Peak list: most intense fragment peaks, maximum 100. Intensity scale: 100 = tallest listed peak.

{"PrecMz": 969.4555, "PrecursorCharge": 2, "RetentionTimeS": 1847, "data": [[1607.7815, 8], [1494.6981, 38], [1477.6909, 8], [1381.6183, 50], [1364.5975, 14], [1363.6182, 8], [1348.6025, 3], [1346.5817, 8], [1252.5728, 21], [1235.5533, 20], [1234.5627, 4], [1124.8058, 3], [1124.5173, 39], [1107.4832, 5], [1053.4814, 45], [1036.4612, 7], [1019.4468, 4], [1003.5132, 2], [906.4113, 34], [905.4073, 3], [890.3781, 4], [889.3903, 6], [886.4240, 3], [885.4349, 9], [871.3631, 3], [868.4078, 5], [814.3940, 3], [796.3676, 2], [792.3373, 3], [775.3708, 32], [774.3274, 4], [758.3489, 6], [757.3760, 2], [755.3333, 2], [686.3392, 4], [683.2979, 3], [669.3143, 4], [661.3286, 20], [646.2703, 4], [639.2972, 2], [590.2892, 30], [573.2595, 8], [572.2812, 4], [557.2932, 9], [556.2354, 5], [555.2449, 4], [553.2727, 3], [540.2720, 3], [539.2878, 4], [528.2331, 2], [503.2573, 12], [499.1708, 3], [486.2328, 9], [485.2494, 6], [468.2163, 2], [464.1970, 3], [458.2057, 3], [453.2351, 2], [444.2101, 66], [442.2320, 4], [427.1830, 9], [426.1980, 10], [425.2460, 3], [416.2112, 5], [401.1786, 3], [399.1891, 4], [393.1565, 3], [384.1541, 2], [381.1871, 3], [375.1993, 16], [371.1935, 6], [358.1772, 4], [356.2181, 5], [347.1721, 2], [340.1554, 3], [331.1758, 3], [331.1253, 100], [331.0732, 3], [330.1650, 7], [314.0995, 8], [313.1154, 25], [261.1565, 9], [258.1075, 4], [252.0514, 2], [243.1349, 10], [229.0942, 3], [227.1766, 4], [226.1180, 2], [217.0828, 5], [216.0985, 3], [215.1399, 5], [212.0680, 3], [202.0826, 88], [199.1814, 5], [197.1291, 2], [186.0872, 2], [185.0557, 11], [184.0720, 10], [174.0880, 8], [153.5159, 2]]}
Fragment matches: 261.1565 y2; 375.1993 y3; 503.2573 y4; 590.2892 y5; 661.3286 y6; 775.3708 y7; 906.4113 y8; 1053.4814 y9; 1124.5173 y10; 1252.5728 y11; 1381.6183 y12; 1494.6981 y13; 1607.7815 y14; 202.0826 b2; 331.1253 b3; 444.2101 b4; 557.2932 b5; 686.3392 b6; 814.3940 b7; 885.4349 b8; 358.1772 y3-NH3; 485.2494 y4-H2O; 486.2328 y4-NH3; 572.2812 y5-H2O; 573.2595 y5-NH3; 758.3489 y7-NH3; 889.3903 y8-NH3; 1036.4612 y9-NH3; 1107.4832 y10-NH3; 1234.5627 y11-H2O; 1235.5533 y11-NH3; 1363.6182 y12-H2O; 1364.5975 y12-NH3; 184.0720 b2-H2O; 185.0557 b2-NH3; 313.1154 b3-H2O; 314.0995 b3-NH3; 426.1980 b4-H2O; 427.1830 b4-NH3; 539.2878 b5-H2O; 540.2720 b5-NH3; 669.3143 b6-NH3; 868.4078 b8-NH3; 174.0880 a2; 416.2112 a4; 186.0872 int. NA; 199.1814 int. II-CO; 215.1399 int. EI-CO; 216.0985 int. SQ; 217.0828 int. SE; 227.1766 int. II; 229.0942 int. NN; 243.1349 int. EI; 258.1075 int. EQ; 330.1650 int. SEI; 347.1721 int. QAF; 356.2181 int. EII; 371.1935 int. IEQ; 393.1565 int. FMN; 401.1786 int. NASQ; 442.2320 int. IEQA; 464.1970 int. AFMN
Peptide: NSEIIEQAFMNASQNNK
Confidence: almost certain
Modifications: none
Molecular formula: C80H128N24O30S
Error: +0.8 ppm
Bond coverage: 14 of 16
Precursor neutral mass: 1936.896 Da

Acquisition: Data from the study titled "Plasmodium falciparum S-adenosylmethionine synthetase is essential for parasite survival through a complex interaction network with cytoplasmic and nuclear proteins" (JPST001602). Experimental condition: organism: Plasmodium falciparum; strain: NF54; extract: streptavidin pull-down of biotinylated proteins; method: nanoLC-MS/MS Orbitrap Exploris 480 DDA positive mode. Enzyme: trypsin. Frag. method: HCD.